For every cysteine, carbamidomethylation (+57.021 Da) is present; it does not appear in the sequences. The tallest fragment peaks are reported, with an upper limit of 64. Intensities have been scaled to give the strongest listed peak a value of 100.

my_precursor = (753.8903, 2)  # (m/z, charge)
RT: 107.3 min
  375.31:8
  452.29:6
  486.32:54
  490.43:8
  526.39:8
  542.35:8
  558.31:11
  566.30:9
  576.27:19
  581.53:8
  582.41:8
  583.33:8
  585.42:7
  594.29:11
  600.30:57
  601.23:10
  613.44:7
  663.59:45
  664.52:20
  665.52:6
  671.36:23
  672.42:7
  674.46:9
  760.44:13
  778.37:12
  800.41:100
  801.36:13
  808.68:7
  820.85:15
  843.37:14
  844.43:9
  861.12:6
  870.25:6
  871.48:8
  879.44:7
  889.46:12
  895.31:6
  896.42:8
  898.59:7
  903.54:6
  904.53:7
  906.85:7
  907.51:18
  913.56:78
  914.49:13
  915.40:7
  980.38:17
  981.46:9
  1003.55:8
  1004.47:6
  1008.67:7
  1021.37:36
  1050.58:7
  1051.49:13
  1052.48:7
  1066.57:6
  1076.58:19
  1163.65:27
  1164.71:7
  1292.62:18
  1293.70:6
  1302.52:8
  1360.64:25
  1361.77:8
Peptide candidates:
1) TLESYLAENPEIK: high, 99%
Modified residues: none; Chemical formula: C67H107N15O24; Calculated mass: 1505.7613 Da; Mass error: +3.1 ppm; Intensity explained: 61%; Backbone bonds with an ion: 9 of 12; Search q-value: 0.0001; Taxon: Bdellovibrio bacteriovorus; Observed mass: 1505.766 Da
Labelled peaks:
y4	486.32
a5	566.30
b5-H2O	576.27
y5-NH3	583.33
b5	594.29
y5	600.30
y5 iso1	601.23
b7-H2O	760.44
b7	778.37
y7	800.41
y7 iso1	801.36
a8	879.44
b8-H2O	889.46
y8-NH3	896.42
b8	907.51
y8	913.56
y8 iso1	914.49
b9-H2O	1003.55
b9	1021.37
y9	1076.58
y10	1163.65
y10 iso1	1164.71
y11	1292.62
y11 iso1	1293.70
b12	1360.64
b12 iso1	1361.77

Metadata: Experimental condition: organism: Bdellovibrio bacteriovorus; material: cells; extract: sucrose gradient top fraction (soluble cytosolic proteins); method: LTQ Orbitrap Velos, CID, 120 min stepped gradient. Digestion was done with trypsin. For these spectra the fragmentation method was CID. MS2 resolution: low (0.5 m/z tolerance).